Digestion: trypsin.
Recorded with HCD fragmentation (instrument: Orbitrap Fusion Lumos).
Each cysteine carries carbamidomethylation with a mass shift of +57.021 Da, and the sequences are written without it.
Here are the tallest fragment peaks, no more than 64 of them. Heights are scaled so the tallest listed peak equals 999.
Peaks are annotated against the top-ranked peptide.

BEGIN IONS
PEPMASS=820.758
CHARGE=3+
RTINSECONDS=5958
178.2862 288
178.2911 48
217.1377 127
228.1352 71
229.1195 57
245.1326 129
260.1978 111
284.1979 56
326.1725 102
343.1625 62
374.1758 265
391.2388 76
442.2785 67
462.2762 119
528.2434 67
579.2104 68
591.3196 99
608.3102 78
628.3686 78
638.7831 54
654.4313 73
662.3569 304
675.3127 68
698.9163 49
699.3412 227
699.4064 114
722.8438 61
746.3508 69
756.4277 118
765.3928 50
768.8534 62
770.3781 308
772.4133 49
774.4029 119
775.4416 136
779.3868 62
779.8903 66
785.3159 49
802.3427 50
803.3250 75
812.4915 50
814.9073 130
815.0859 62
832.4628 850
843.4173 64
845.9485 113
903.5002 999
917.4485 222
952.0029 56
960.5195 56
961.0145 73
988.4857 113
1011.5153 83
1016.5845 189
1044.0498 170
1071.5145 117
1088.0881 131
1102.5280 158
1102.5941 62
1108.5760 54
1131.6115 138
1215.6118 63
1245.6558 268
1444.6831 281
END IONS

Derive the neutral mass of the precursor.
2459.252 Da, found by subtracting 1.00728 from the m/z and multiplying the difference by 3.

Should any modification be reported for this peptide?
No, nothing to report.

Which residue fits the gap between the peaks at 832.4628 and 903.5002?
Difference 71.0374, in line with alanine (A) (residue mass 71.0371).

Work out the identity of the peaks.
m/z 903.5002: y9
m/z 832.4628: y8
m/z 770.3781: b7
m/z 662.3569: y6
m/z 1444.6831: b13
m/z 1245.6558: y12
m/z 374.1758: b3
m/z 699.3412: b6
m/z 917.4485: b8
m/z 1016.5845: y10
m/z 1044.0498: y20^2
m/z 1102.5280: b10
m/z 1131.6115: y11
m/z 775.4416: y7
m/z 245.1326: b2
m/z 217.1377: a2
m/z 462.2762: y4
m/z 988.4857: b9
m/z 845.9485: y16^2
m/z 260.1978: y2
m/z 326.1725: internal-PEV
m/z 591.3196: y5
m/z 391.2388: y3
m/z 228.1352: internal-NL
m/z 1215.6118: b11
m/z 815.0859: precursor-NH3^3
m/z 343.1625: internal-LND
m/z 229.1195: internal-EV
m/z 1108.5760: y21^2
m/z 772.4133: y15^2

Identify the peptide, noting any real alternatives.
{"MLEPEVAFANLNDIAGLAEAMLK": 0.99}